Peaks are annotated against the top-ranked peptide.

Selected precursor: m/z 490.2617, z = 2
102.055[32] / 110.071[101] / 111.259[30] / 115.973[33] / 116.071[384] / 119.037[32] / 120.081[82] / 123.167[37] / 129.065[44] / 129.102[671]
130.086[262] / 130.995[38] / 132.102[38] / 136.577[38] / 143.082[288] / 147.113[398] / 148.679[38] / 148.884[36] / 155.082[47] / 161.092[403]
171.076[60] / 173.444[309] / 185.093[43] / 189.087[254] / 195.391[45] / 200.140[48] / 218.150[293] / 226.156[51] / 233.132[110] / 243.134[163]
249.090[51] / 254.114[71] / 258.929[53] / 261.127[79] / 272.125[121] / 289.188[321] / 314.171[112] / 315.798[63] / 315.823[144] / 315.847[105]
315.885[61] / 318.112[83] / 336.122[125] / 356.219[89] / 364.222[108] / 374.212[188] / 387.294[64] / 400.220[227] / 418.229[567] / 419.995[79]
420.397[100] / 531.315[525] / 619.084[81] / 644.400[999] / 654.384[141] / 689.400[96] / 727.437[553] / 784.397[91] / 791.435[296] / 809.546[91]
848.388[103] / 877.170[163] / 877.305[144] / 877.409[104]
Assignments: y6 644.400, y1-H2O 129.102, y4 418.229, y7-CH4SO 727.437, y5 531.315, a2 161.092, y1 147.113, y3 289.188, y7 791.435, y2 218.150, internal-AA 143.082, y1-NH3 130.086, b2 189.087, y4-H2O 400.220, internal-M(ox)LI 374.212, internal-IE 243.134, b3 336.122, b3-CH4SO 272.125, internal-IEA 314.171, internal-M(ox)L-CO 233.132, internal-LIE 356.219, b3-H2O 318.112, internal-M(ox)L 261.127, b2-H2O 171.076, internal-TM(ox) 249.090, y2-H2O 200.140, imm E 102.055
Sequence: STM(ox)LIEAAK (secure)
PTMs: oxidation on M3 | Chemical formula: C41H74N10O15S | Bond coverage: 7 of 8 | Precursor neutral mass: 978.509 Da

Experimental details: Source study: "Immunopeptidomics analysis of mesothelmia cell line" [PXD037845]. The sample was prepared from Homo sapiens. The peptides under study were measured in the absence of a protease digestion step. What were the spectra measured on? Orbitrap Fusion.